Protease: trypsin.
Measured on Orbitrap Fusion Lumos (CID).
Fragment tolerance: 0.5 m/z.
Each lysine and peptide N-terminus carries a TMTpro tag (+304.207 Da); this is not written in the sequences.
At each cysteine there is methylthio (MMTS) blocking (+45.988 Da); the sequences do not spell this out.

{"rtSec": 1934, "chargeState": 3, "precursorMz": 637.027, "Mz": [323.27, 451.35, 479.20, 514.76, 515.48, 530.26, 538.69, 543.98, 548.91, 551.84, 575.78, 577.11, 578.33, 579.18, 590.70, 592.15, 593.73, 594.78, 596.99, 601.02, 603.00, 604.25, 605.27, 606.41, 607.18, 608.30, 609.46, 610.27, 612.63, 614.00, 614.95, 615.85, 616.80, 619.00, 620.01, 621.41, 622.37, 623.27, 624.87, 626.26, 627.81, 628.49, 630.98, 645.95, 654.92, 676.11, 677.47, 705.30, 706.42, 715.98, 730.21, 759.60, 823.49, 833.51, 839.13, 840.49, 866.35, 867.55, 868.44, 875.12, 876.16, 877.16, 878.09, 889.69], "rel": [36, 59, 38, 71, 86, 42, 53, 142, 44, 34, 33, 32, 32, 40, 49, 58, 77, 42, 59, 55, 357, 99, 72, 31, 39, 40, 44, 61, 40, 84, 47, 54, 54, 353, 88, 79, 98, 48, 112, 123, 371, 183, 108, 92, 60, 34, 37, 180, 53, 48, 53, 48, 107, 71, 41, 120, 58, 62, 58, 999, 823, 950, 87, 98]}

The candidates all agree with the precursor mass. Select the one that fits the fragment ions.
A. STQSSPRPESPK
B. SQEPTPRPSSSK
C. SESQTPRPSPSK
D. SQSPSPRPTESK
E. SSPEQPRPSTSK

(E)

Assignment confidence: 0.98
Fragment ions: b2 (479.20), b7++ (543.98), y8++ (603.00), y3-H2O (621.41), y3-NH3 (622.37), y3-NH3 isotope (623.27), parent-H2O+++ (630.98), b4 (705.30), b4 isotope (706.42), y5 (823.49), b5 (833.51)